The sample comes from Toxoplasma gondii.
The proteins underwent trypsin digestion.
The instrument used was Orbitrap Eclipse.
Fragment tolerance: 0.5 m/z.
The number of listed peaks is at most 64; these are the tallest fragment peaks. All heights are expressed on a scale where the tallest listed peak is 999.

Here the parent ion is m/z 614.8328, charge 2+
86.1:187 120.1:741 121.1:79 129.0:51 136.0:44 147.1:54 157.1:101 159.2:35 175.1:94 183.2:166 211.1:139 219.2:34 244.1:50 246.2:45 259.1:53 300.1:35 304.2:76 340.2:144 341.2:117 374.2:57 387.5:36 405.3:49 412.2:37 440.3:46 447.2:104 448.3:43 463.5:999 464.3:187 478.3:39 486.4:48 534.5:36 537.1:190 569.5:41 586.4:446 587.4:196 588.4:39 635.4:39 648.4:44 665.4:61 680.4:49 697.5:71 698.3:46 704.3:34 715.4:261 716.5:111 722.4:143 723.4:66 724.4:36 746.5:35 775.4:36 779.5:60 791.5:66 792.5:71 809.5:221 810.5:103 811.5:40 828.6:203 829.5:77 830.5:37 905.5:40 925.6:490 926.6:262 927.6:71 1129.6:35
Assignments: 147.1 y1, 246.2 y2, 374.2 y3, 586.4 y5, 715.4 y6, 828.6 y7, 925.6 y8, 463.5 y8++, 537.1 y9++, 1129.6 y10, 157.1 b2, 304.2 b3, 697.5 y6-H2O, 722.4 b7-H2O, 486.4 a5, 86.1 immonium L/I, 120.1 immonium F, 587.4 y5 M+1, 716.5 y6 M+1, 723.4 b7-H2O M+1, 829.5 y7 M+1, 926.6 y8 M+1
Interpretation: VGFPLEPDQVK, 99%
PTMs: none
Chemical formula: C57H89N13O17
Monoisotopic mass: 1227.6499 Da
Mass error: +0.9 ppm
Explained intensity: 64%
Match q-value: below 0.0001
Protein: Calmodulin (CAM1, A0A125YXA6)
Species: Toxoplasma gondii
Precursor neutral mass: 1227.651 Da
Order taken from the database: P7-D8